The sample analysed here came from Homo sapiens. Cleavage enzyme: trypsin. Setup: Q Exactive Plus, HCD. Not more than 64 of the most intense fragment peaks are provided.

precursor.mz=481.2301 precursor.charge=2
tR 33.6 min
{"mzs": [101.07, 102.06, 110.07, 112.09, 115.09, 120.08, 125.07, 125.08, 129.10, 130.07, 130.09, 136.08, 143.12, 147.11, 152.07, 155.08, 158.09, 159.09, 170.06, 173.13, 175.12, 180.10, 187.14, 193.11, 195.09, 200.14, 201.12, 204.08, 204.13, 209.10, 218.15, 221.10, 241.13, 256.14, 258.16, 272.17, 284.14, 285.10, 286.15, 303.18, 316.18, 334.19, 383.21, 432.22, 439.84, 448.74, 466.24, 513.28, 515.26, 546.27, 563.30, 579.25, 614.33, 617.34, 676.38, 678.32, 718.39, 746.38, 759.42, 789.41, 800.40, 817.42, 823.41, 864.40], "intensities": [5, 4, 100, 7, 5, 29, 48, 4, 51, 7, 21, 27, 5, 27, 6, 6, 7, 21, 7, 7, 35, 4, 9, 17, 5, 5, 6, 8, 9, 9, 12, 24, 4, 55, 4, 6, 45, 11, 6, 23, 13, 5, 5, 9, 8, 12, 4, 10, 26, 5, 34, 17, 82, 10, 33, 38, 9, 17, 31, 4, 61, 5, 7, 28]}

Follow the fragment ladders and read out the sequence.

With m/z 481.2301 and charge 2+, the precursor has a neutral mass of 960.446 Da.

y ladder, starting at 19.018 for water plus a proton, read from the C-terminus:
y1 175.12: +156.10 = R
y2 303.18: +128.06 = Q
y3 432.22: +129.04 = E
y4 579.25: +147.03 = M(+15.99)
y5 678.32: +99.07 = V
y6 864.40: +186.08 = W
End of the y ladder to MH+: 97.05 = P

b series, read from the N-terminus, starting from a proton (1.007):
b2 284.14: +283.13 = a gap, perhaps P + W
b3 383.21: +99.07 = V

The peptide assignment is PWVM(+15.99)EQR, for which the calculated mass is 960.449 Da.

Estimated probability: 99%
Fragment ions: 101.07 imm(Q), 102.06 imm(E), 112.09 imm(R-NH3), 158.09 y1-NH3, 159.09 imm(W), 175.12 y1, 256.14 a2, 284.14 b2, 286.15 y2-NH3, 303.18 y2, 383.21 b3, 432.22 y3, 466.24 b4-CH4SO, 515.26 y4-CH4SO, 579.25 y4, 614.33 y5-CH4SO, 678.32 y5, 800.40 y6-CH4SO, 864.40 y6